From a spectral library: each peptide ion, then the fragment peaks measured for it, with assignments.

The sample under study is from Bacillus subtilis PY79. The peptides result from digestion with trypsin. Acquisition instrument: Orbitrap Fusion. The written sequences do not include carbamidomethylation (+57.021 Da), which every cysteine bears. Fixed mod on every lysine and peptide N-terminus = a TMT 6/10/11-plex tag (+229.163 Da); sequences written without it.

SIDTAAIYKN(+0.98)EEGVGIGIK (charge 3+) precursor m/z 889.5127
259.267 ... 100.00
230.170 ... 28.91 [tag ion]
1536.870 ... 19.69 [b10]
788.437 ... 17.04 [b6]
545.315 ... 16.67 [b3]
1130.664 ... 12.84 [y9]
376.276 ... 12.66 [y1]
717.400 ... 11.29 [b5]
546.383 ... 10.99 [y3]
901.520 ... 9.14 [b7]
317.203 ... 8.87 [b1]
716.489 ... 7.25 [y5]
646.363 ... 6.85 [b4]
1245.693 ... 5.99 [y10]
2508.404 ... 5.55
375.311 ... 5.20
176.160 ... 4.35
1064.581 ... 4.27 [b8]
872.579 ... 4.01 [y7]
1421.841 ... 3.78 [b9]
1378.738 ... 3.63
178.233 ... 3.22
760.442 ... 3.16 [a6]
1851.979 ... 3.14 [b13]
659.467 ... 3.01 [y4]
289.208 ... 2.98 [a1]
402.292 ... 2.91 [a2]
2008.066 ... 2.81 [b15]
489.361 ... 2.76 [y2]
992.563 ... 2.71
689.404 ... 2.41 [a5]
1923.050 ... 2.37
1439.851 ... 2.36
430.287 ... 2.27 [b2]
1393.849 ... 2.26 [a9]
1665.921 ... 2.26 [b11]
1001.621 ... 2.23 [y8]
636.358 ... 2.19 [int. YKN(+0.98)]
1765.992 ... 1.99
1112.654 ... 1.96 [y9-H2O]
769.441 ... 1.95
248.181 ... 1.85
1264.714 ... 1.77
1062.116 ... 1.68
317.259 ... 1.67
815.555 ... 1.65 [y6]
699.390 ... 1.56 [b5-H2O]
437.287 ... 1.56
1107.586 ... 1.43
1088.571 ... 1.35
228.135 ... 1.28 [int. GIG]
1090.093 ... 1.27
158.136 ... 1.18
359.157 ... 1.17 [int. DTAA]
136.076 ... 1.13 [imm Y]
898.481 ... 1.06
749.442 ... 1.03 [int. IYKN(+0.98)]
110.071 ... 1.03
618.366 ... 1.00 [a4]
How sure: 0.99

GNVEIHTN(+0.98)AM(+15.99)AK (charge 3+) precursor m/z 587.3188
259.265 ... 100.00
629.347 ... 96.63 [b4]
1016.596 ... 56.30
742.432 ... 48.07 [b5]
110.072 ... 42.80 [imm H]
230.171 ... 34.01 [tag ion]
817.464 ... 28.37 [y6-CH4SO]
558.310 ... 23.56
376.277 ... 23.06 [y1]
500.305 ... 22.58 [b3]
716.416 ... 18.27 [y5-CH4SO]
447.314 ... 17.42 [y2]
601.390 ... 15.60 [y4-CH4SO]
714.437 ... 14.37 [a5]
530.352 ... 13.84 [y3-CH4SO]
617.420 ... 13.04
401.236 ... 11.32 [b2]
879.494 ... 11.20 [b6]
1077.557 ... 10.92 [b8-H2O]
472.310 ... 10.46 [a3]
936.510 ... 9.72
1677.936 ... 9.54
1095.565 ... 9.25 [b8]
601.350 ... 8.70 [a4]
799.453 ... 7.70
945.558 ... 7.03
372.246 ... 6.99
301.208 ... 6.73
954.524 ... 6.65 [y7-CH4SO]
504.336 ... 6.52
671.394 ... 6.17
874.521 ... 5.79
273.213 ... 5.02
803.484 ... 4.80
999.569 ... 4.74
732.447 ... 4.41
176.160 ... 4.21
1696.946 ... 3.74
251.151 ... 3.62 [int. IH]
443.283 ... 3.48
239.114 ... 3.26 [int. HT]
851.491 ... 3.13 [a6]
881.464 ... 3.07 [y6]
1166.603 ... 2.95 [b9]
980.537 ... 2.79 [b7]
665.388 ... 2.78 [y4]
188.160 ... 2.68
934.532 ... 2.39
178.235 ... 2.39
780.408 ... 2.36 [y5]
1231.635 ... 2.27
1000.511 ... 2.27 [y7-H2O]
102.055 ... 2.23 [imm E]
1249.649 ... 2.22 [b10-CH4SO]
503.791 ... 2.20
344.250 ... 2.17
1015.596 ... 2.13
354.142 ... 1.99 [int. HTN(+0.98)]
336.131 ... 1.94 [int. HTN(+0.98)-H2O]
962.527 ... 1.87 [b7-H2O]
525.786 ... 1.86
548.788 ... 1.80
827.450 ... 1.76
1538.826 ... 1.76
How sure: 0.99

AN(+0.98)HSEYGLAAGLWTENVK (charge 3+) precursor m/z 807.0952
989.456 ... 100.00 [b7]
259.272 ... 76.42
376.277 ... 30.54 [y1]
416.236 ... 27.88 [b2]
1102.541 ... 26.27 [b8]
769.371 ... 26.17 [b5]
230.171 ... 25.29 [tag ion]
1074.546 ... 21.50 [a8]
553.295 ... 21.03 [b3]
1173.577 ... 20.15 [b9]
819.481 ... 20.01 [y5]
971.449 ... 15.42 [b7-H2O]
589.389 ... 14.37 [y3]
932.434 ... 13.46 [b6]
640.327 ... 12.96 [b4]
751.360 ... 12.65 [b5-H2O]
718.432 ... 12.16 [y4]
159.092 ... 11.76 [imm W]
1005.560 ... 10.43 [y6]
741.377 ... 9.96 [a5]
475.346 ... 9.75 [y2]
904.443 ... 8.31 [a6]
1301.635 ... 8.16 [b11]
248.181 ... 7.04
110.071 ... 6.67 [imm H]
1244.616 ... 6.57 [b10]
622.317 ... 6.54 [b4-H2O]
914.425 ... 4.86 [b6-H2O]
136.076 ... 4.78 [imm Y]
1084.531 ... 4.07 [b8-H2O]
525.300 ... 3.95 [a3]
723.364 ... 3.91
886.424 ... 3.85
1485.843 ... 3.77
176.160 ... 3.50
1155.559 ... 3.46 [b9-H2O]
612.333 ... 3.21 [a4]
700.421 ... 3.12 [y4-H2O]
301.208 ... 2.90 [b1]
1175.666 ... 2.82 [y8]
961.454 ... 2.82 [a7]
489.362 ... 2.42
188.160 ... 2.37
120.081 ... 2.27
1056.534 ... 2.20
953.433 ... 1.98
1801.982 ... 1.97
552.276 ... 1.82
175.119 ... 1.81
572.361 ... 1.78 [y3-NH3]
802.458 ... 1.76 [y5-NH3]
775.454 ... 1.70
1573.869 ... 1.66
587.794 ... 1.65
273.213 ... 1.63 [a1]
319.219 ... 1.58
288.204 ... 1.55
437.168 ... 1.45 [int. SEYG]
345.198 ... 1.42
733.347 ... 1.37
1572.866 ... 1.35
1246.704 ... 1.33 [y9]
143.118 ... 1.33
467.222 ... 1.31
How sure: 0.99